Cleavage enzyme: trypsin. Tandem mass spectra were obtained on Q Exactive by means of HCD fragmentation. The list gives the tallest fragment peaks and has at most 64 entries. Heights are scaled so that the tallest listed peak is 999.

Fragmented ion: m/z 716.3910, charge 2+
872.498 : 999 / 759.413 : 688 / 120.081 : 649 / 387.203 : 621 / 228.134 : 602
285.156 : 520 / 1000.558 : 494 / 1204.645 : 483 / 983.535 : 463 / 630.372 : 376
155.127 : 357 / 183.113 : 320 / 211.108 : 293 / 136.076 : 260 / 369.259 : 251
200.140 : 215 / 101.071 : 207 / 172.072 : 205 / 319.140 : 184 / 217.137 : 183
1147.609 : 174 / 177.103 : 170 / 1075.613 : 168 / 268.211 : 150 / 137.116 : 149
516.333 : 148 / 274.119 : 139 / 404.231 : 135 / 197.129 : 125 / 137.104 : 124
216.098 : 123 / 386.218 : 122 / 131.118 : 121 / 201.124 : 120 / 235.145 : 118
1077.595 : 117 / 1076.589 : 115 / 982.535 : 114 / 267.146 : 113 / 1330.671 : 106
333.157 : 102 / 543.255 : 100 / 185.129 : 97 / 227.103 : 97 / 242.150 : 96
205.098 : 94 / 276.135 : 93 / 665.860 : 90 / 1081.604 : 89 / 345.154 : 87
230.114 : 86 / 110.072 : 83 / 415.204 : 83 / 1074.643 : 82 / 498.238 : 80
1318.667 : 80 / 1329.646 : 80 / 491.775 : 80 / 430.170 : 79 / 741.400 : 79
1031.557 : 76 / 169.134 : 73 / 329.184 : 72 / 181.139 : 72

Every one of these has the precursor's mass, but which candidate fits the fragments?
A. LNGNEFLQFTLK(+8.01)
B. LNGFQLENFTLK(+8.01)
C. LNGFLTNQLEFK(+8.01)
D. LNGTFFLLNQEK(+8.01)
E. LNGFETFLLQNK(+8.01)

B, sequence LNGFQLENFTLK(+8.01). Counting the matched b and y ions gives 9 for A, 11 for B, 7 for C, 6 for D and 7 for E.

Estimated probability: 99%
Peaks accounted for:
ion	m/z
y7	872.498
y6	759.413
F immonium	120.081
b2	228.134
b3	285.156
y8	1000.558
y10	1204.645
y8-NH3	983.535
y5	630.372
y1	155.127
b2-NH3	211.108
y3	369.259
a2	200.140
Q immonium	101.071
internal-NG	172.072
internal-NGF	319.140
internal-GF-CO	177.103
y2	268.211
y1-H2O	137.116
y4	516.333
b3-H2O	267.146
internal-GFQ	333.157
b5-NH3	543.255
internal-QL	242.150
internal-GF	205.098
internal-FQ	276.135
y8-H2O++	491.775
y6-H2O	741.400